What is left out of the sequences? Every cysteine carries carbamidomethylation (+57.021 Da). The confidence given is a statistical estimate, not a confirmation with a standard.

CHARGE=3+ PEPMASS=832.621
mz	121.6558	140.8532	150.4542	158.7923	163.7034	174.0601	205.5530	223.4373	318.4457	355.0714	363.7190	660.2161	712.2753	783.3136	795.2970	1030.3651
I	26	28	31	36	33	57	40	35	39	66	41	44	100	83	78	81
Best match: (+42.01)-MDPNCSCPTGGSCSCAGSCTCK
Conf.: 90%
Could also be: none close
PTMs: acetylation on the N-terminus; Share of listed intensity explained: 54%; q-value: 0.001; Neutral mass: 2494.841 Da; Stretches of unproven order: D2-C5, S6-C7, P8-C13, S14-C15, G17-K22
Explained peaks: {"174.0601": "b1", "660.2161": "b5", "712.2753": "y6", "783.3136": "y7", "795.2970": "y15^2", "1030.3651": "y9"}

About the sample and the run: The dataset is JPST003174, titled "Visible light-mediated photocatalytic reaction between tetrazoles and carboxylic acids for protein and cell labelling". The enzyme used for digestion was trypsin. Precursor fragmentation: HCD.